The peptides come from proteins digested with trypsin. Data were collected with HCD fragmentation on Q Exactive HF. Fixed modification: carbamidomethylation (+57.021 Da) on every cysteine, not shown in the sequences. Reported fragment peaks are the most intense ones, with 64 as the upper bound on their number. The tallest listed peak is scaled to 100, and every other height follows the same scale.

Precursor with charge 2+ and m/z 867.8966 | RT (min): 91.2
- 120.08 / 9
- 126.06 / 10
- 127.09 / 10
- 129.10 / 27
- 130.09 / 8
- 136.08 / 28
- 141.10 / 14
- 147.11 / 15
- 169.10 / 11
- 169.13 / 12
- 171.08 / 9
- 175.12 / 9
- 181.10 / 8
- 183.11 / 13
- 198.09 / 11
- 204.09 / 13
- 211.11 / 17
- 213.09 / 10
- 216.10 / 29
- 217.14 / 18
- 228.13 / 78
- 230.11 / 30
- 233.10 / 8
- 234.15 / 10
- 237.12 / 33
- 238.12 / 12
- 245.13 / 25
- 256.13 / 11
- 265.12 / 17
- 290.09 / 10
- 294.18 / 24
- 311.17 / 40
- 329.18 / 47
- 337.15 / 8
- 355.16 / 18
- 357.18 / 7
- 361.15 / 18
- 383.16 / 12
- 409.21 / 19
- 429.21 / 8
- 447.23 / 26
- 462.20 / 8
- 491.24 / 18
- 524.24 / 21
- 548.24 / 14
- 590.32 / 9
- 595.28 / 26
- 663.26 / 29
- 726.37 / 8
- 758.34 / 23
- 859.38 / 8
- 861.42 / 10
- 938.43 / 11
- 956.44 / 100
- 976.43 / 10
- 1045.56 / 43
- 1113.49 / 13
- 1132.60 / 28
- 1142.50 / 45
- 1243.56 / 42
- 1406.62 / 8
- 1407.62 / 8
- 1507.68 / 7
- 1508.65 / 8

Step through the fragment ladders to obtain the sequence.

Precursor record: m/z 867.8966 | charge 2+ | neutral mass 1733.779 Da.

y ions: C-terminus first, starting mass water plus a proton (19.018):
y1 147.11: +128.09 = K
y2 294.18: +147.07 = F
y3 409.21: +115.03 = D
y4 524.24: +115.03 = D
y5 595.28: +71.04 = A
y6 758.34: +163.06 = Y
y7 859.38: +101.04 = T
y8 956.44: +97.06 = P
y 1142.50: +186.06 = a gap that fits W, or A + D, or E + G (order open)
y 1243.56: +101.06 = T
y 1406.62: +163.06 = Y
Intact peptide (MH+) less the final y ion: 328.17 = an unread stretch

b ions in order from the N-terminus, measured from a proton (1.007):
b2 228.13: +227.12 = a gap that fits A + R, or L/I + N, or Q + V (order open)
b3 329.18: +101.05 = T

From these steps alone: (227.12 Da)TYT(186.06 Da)PTYADDFK.

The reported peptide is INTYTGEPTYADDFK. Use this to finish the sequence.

Gap 227.12 -> IN (227.127)
Gap 186.06 -> GE (186.064)
The whole peptide comes to 1733.778 Da, against 1733.779 measured.

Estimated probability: 99%
Assigned peaks: imm(F) = 120.08 | y1-H2O = 129.10 | y1-NH3 = 130.09 | imm(Y) = 136.08 | y1 = 147.11 | internal NT-H2O = 198.09 | b2-NH3 = 211.11 | internal NT = 216.10 | b2 = 228.13 | internal TY-CO = 237.12 | internal TY = 265.12 | y2 = 294.18 | b3-H2O = 311.17 | b3 = 329.18 | y3 = 409.21 | y4 = 524.24 | internal PTYAD = 548.24 | y5 = 595.28 | internal PTYADD = 663.26 | y6 = 758.34 | y7 = 859.38 | y8-H2O = 938.43 | y8 = 956.44 | y10 = 1142.50 | y11 = 1243.56 | y12 = 1406.62 | y12 iso1 = 1407.62